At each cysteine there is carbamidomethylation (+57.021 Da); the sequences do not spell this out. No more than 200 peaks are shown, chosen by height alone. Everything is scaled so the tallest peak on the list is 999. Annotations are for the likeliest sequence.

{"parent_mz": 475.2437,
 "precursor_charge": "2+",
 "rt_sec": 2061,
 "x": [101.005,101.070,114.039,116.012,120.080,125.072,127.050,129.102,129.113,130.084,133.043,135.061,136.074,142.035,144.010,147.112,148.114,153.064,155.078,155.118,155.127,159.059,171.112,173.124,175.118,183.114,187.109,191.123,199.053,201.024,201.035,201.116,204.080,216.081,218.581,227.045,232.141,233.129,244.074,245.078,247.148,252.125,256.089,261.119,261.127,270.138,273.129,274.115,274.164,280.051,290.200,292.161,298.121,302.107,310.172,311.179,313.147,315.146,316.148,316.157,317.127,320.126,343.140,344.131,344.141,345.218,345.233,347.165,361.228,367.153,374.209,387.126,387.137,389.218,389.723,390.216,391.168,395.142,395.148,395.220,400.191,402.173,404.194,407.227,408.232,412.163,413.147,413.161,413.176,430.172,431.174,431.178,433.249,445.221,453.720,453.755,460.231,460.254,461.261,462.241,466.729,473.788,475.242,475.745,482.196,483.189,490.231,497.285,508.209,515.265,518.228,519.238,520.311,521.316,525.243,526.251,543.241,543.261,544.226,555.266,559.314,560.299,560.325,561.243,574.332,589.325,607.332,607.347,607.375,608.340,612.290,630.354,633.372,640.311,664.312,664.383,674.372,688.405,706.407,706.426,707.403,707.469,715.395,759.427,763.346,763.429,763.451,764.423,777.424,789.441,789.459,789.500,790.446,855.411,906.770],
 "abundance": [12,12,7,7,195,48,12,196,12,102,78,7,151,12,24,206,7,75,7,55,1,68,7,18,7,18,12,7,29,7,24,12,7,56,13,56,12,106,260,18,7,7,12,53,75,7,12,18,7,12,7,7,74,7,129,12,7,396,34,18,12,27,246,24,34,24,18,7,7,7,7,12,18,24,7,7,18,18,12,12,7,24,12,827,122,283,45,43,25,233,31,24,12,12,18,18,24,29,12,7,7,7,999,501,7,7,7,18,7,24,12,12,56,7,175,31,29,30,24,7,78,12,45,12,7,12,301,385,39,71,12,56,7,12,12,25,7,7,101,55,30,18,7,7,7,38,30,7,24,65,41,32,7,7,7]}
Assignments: y1-H2O+ 129.102, y1-NH3+ 130.084, imm. C(cam) 133.043, imm. Y 136.074, y1+ 147.112, y1+ 13C 148.114, a1+ 159.059, internal-VS 187.109, a2+ 216.081, internal-PY-CO 233.129, b2+ 244.074, b2+ 13C 245.078, internal-PY 261.119, y2-H2O+ 292.161, y2+ 310.172, y2+ 13C 311.179, a3+ 315.146, a3+ 13C 316.148, b3+ 343.140, b3+ 13C 344.141, internal-IPY 374.209, y3-H2O+ 389.218, y3-H2O+ 13C 390.216, a4+ 402.173, y3+ 407.227, y3+ 13C 408.232, b4-H2O+ 412.163, b4-H2O+ 13C 413.161, b4+ 430.172, b4+ 13C 431.174, b4+ 13C 431.178, precursor-NH3++ 466.729, precursor++ 475.242, precursor++ 13C 475.745, a5+ 515.265, y4+ 520.311, y4+ 13C 521.316, b5-H2O+ 525.243, b5-H2O+ 13C 526.251, b5+ 543.261, y5-H2O+ 589.325, y5+ 607.347, b6+ 640.311, y6-H2O+ 688.405, y6+ 706.407, y6+ 13C 707.403, y7+ 763.429, y7+ 13C 764.423
Rank 1: (+26)-CGVSIPYK (very likely, 85%)
Calculated monoisotopic mass: 948.4739 Da; Mass error: -1.1 ppm; Explained intensity: 71%; Bond coverage: 7 of 7; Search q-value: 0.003; Measured neutral mass: 948.473 Da; Residues the ladder does not order: none

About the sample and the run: The origin of the sample is Vitis vinifera. The study optimises a vacuum-infiltration-centrifugation method to extract apoplastic fluid from grapevine leaves for simultaneous proteome and metabolome profiling. Two cultivars, Trincadeira and Regent, were sampled from clonal plants. Proteins were fractionated by 1D gel and digested in-gel. Conditions of this sample: material: leaf apoplastic fluid; extract: apoplastic proteins, methanol/ammonium acetate precipitated, in-gel trypsin digest. Enzyme used for proteolysis: trypsin. Measured on TripleTOF 6600.